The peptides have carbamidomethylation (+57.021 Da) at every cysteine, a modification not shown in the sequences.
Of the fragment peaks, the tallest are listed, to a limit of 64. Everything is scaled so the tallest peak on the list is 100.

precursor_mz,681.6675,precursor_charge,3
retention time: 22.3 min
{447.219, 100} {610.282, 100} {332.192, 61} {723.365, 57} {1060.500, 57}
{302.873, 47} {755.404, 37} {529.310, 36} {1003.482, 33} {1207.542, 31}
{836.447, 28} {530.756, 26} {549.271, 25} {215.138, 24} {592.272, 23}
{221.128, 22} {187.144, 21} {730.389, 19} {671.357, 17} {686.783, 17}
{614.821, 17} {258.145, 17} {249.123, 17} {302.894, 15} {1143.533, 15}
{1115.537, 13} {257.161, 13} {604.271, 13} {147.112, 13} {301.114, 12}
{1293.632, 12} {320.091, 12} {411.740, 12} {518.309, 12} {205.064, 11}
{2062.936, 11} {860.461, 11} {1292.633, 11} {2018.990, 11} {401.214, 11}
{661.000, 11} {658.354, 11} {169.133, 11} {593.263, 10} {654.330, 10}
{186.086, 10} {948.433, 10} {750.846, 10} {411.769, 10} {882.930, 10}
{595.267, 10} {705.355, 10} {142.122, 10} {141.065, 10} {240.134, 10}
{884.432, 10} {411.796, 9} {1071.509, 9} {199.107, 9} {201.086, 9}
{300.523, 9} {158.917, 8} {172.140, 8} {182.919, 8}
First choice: ITFRPDSADGM[+15.9949]LLYN[+0.9840]GQK (very strong, 99%)
Formula: C89H139N23O30S
Error: +1.4 ppm
Share of listed intensity explained: 58%
Bonds covered: 11 of 17
Source protein: Basement membrane-specific heparan sulfate proteoglycan core protein (Hspg2, Q05793)
Protein's organism: Mus musculus
Residues whose order the peaks leave open: I1-T2, F3-R4, P5-D6, S7-D9, G16-Q17
Annotated peaks: {"147.112": "y1", "332.192": "y3", "447.219": "y4", "610.282": "y5", "723.365": "y6", "836.447": "y7", "215.138": "b2", "518.309": "b4", "730.389": "b6", "1003.482": "b9", "1060.500": "b10", "530.756": "b10^2+", "1207.542": "b11", "604.271": "b11^2+", "257.161": "y2-H2O", "258.145": "y2-NH3", "1143.533": "b11-CH4SO", "595.267": "b11-H2O^2+", "187.144": "a2", "186.086": "internal-GQ", "205.064": "internal-GM[+15.9949]", "221.128": "internal-TF-CO", "249.123": "internal-TF", "301.114": "internal-N[+0.9840]GQ", "320.091": "internal-DGM[+15.9949]"}

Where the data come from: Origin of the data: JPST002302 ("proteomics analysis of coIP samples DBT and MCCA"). This one is from Mus musculus. Conditions of this sample: genotype: wild type; treatment: IgG control pull-down. Proteolytic enzyme: trypsin. The instrument in this experiment was Q Exactive; ions were fragmented by HCD.